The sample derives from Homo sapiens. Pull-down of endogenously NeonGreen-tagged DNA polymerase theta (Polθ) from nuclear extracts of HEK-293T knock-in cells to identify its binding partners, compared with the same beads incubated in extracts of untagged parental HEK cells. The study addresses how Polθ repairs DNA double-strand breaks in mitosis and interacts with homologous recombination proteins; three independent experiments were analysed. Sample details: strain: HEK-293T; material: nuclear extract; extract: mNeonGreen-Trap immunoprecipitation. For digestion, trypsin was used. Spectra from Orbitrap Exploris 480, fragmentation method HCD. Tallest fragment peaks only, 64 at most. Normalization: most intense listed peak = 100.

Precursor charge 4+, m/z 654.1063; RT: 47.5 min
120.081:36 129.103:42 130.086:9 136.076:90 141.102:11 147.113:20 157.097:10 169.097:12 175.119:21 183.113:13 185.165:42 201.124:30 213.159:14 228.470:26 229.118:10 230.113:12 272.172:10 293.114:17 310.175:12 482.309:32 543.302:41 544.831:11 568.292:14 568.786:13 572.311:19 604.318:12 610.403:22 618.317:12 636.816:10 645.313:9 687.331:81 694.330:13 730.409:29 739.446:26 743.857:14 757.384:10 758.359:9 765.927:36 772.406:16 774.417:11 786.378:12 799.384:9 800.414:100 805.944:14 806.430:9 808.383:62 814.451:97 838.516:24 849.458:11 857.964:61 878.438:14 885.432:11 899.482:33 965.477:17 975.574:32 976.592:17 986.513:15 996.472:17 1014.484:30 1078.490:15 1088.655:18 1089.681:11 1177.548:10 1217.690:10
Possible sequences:
1. KGEVASDLVSPANQELHVEKPLPR 99%
Modified residues: none
Calculated monoisotopic mass: 2612.3922 Da
Error: +1.5 ppm
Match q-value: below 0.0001
Protein match: Transcription factor 20 (TCF20, Q9UGU0)
Position in protein: 1409-1432
Protein's organism: Homo sapiens
Order not shown by the fragments: K1-S6, N13-Q14, P21-L22
Ion assignments:
169.097 → b2-NH3
175.119 → y1
185.165 → int LV-CO
201.124 → int EV-CO
213.159 → int LV
229.118 → int EV
272.172 → y2
482.309 → y4
543.302 → y14³⁺
544.831 → y9²⁺
572.311 → b6
610.403 → y5
687.331 → b7
730.409 → y12²⁺
739.446 → y6
765.927 → y13²⁺
800.414 → b8
805.944 → y14-NH3²⁺
814.451 → y14²⁺
838.516 → y7
849.458 → y15-NH3²⁺
857.964 → y15²⁺
899.482 → b9
975.574 → y8
986.513 → b10
1088.655 → y9
1217.690 → y10